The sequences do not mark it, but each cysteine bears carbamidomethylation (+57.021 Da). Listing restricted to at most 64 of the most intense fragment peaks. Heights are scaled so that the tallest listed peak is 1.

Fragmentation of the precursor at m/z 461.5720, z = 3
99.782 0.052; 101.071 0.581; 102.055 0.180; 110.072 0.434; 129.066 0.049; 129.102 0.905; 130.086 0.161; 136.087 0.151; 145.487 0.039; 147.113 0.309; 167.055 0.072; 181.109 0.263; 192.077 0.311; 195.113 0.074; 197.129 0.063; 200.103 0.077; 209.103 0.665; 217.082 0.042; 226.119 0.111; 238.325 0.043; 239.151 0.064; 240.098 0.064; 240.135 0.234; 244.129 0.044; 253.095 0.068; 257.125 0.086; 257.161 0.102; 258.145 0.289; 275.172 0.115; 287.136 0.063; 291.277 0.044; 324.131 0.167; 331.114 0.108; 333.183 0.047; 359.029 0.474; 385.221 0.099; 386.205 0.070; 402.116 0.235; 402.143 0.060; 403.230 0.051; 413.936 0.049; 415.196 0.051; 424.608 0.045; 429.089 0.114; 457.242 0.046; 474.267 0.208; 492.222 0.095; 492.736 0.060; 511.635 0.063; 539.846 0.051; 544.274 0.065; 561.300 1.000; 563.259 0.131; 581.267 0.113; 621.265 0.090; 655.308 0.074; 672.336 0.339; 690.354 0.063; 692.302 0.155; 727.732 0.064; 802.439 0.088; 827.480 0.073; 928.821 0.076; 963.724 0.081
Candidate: AHDKELQSAQQK, 0.99
PTMs: none
Molecular formula: C57H95N19O21
Calculated mass: 1381.6950 Da
Backbone bonds with an ion: 8 of 11
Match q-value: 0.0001
Protein: Clathrin light chain (A0A3Q0KCU0)
Position in protein: 101-112
Residues whose order the peaks leave open: A1-H2, K4-E5, L6-Q7
Peak annotations: 101.071 is imm. Q | 102.055 is imm. E | 110.072 is imm. H | 129.102 is y1-18 | 130.086 is y1-17 | 147.113 is y1 | 181.109 is a2 | 200.103 is int AQ | 209.103 is b2 | 244.129 is int DK | 253.095 is int HD | 257.125 is int QQ | 257.161 is y2-18 | 258.145 is y2-17 | 275.172 is y2 | 287.136 is int QSA | 324.131 is b3 | 385.221 is y3-18 | 386.205 is y3-17 | 403.230 is y3 | 415.196 is int QSAQ | 457.242 is y4-17 | 474.267 is y4 | 544.274 is y5-17 | 561.300 is y5 | 563.259 is b5-18 | 581.267 is b5 | 672.336 is y6-17 | 802.439 is y7

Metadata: Sample species: Schistosoma mansoni. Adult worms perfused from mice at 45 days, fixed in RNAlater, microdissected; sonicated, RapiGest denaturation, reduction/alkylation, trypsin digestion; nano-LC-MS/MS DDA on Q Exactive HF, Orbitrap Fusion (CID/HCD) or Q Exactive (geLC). The digesting enzyme was trypsin.